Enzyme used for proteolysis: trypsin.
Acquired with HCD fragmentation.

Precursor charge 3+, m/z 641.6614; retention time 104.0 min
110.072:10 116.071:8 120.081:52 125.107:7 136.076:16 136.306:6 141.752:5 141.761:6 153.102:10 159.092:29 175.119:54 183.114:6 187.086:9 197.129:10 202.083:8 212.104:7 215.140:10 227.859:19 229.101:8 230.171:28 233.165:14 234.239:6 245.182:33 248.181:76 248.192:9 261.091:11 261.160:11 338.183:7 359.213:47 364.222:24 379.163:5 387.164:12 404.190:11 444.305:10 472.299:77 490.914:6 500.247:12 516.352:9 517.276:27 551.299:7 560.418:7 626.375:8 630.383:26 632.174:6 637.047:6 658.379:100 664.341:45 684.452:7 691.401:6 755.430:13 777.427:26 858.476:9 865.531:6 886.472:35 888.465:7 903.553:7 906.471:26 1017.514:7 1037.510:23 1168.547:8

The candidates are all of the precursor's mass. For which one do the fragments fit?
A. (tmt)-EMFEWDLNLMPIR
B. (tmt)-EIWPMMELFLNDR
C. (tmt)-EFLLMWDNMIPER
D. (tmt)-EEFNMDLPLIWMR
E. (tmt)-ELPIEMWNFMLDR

Chosen: B ((tmt)-EIWPMMELFLNDR).

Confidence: confident
Assignments:
| m/z | ion |
|---|---|
| 120.081 | imm. F |
| 159.092 | imm. W |
| 175.119 | y1 |
| 229.101 | internal PM |
| 230.171 | intact tag |
| 233.165 | internal LF-CO |
| 261.091 | internal ME |
| 261.160 | internal LF |
| 359.213 | b1 |
| 387.164 | y3-NH3 |
| 404.190 | y3 |
| 444.305 | a2 |
| 472.299 | b2 |
| 500.247 | y4-NH3 |
| 517.276 | y4 |
| 630.383 | a3 |
| 658.379 | b3 |
| 664.341 | y5 |
| 755.430 | b4 |
| 777.427 | y6 |
| 858.476 | a5 |
| 886.472 | b5 |
| 888.465 | y7-H2O |
| 906.471 | y7 |
| 1017.514 | b6 |
| 1037.510 | y8 |
| 1168.547 | y9 |